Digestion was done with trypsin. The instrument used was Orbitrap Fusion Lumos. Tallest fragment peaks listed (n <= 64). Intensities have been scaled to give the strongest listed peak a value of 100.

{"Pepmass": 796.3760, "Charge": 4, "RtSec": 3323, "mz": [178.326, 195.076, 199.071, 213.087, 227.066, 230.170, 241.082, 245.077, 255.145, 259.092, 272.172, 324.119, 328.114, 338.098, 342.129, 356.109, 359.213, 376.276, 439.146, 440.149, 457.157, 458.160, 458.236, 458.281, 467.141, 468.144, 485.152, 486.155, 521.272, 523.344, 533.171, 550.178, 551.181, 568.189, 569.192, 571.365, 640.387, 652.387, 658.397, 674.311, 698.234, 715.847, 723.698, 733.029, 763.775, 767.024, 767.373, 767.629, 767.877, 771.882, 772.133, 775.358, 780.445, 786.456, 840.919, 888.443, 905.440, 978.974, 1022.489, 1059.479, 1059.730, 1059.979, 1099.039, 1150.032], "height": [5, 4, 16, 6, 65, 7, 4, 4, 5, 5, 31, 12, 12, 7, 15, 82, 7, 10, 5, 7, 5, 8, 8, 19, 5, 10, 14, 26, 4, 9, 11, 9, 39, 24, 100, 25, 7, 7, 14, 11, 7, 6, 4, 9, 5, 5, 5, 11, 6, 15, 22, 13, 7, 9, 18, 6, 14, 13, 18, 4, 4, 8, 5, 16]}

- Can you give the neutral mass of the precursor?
  3181.475 Da. Working: subtract the proton mass 1.00728 from the m/z, then multiply by 4.

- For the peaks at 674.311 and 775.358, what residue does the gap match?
  It works out to 101.047, which fits threonine (T) (residue mass 101.048).

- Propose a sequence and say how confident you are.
  1. [TMT6plex]-EVLSQGS[Phospho]ESFEHIREQELTSEGEPR - probable

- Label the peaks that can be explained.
    230.170 whole tag
  255.145 y2-NH3
  272.172 y2
  359.213 b1
  458.236 y4
  458.281 b2
  571.365 b3
  640.387 b4-H2O
  658.397 b4
  674.311 y6
  715.847 y12++
  771.882 p-H3PO4++++
  772.133 p-H3PO4++++ 13C
  775.358 y7
  786.456 b5
  840.919 y14++
  888.443 y8
  905.440 y15++
  978.974 y16++
  1022.489 y17++
  1099.039 b17-H3PO4++
  1150.032 y20-H3PO4++

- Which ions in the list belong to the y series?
  y2, y4, y6, y7, y8, y12, y14, y15, y16 and y17.

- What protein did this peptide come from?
  Cardiomyopathy-associated protein 5 (Cmya5, Q70KF4), residues 3122 to 3146.